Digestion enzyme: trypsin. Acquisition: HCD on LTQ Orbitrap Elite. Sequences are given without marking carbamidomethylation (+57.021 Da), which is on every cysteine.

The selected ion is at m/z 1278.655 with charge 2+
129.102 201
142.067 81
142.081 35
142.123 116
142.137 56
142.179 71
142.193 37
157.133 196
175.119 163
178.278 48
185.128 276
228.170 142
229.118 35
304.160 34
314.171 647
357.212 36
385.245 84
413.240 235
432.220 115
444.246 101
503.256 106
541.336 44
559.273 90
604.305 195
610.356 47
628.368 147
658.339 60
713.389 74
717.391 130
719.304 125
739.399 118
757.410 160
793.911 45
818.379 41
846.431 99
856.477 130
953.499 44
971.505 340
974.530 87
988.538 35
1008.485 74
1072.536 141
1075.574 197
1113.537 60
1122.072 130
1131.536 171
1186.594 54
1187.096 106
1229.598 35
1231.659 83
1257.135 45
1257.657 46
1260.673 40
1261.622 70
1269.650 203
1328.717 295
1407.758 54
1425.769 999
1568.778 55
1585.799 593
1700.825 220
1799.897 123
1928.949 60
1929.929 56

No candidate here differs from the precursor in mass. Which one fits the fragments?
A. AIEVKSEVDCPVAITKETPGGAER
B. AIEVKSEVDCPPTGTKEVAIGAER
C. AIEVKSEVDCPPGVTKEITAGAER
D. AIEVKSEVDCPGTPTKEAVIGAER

Option: C; peptide: AIEVKSEVDCPPGVTKEITAGAER.

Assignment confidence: firm
Labelled peaks: a2 157.133, y1 175.119, b2 185.128, int VK 228.170, int EV 229.118, y2 304.160, b3 314.171, int EVK 357.212, a4 385.245, b4 413.240, y4 432.220, int EVKS 444.246, y5 503.256, b5 541.336, y6 604.305, b6-18 610.356, b6 628.368, y14^2 713.389, y7 717.391, b7-18 739.399, b7 757.410, y8 846.431, b8 856.477, b9-18 953.499, b9 971.505, y9 974.530, y19^2 1008.485, y20^2 1072.536, y10 1075.574, y21^2 1122.072, b10 1131.536, y22^2 1186.594, y22^2+i 1187.096, y12 1231.659, p-18^2 1269.650, y13 1328.717, y14-18 1407.758, y14 1425.769, y15-17 1568.778, y15 1585.799, y16 1700.825, y17 1799.897, y18 1928.949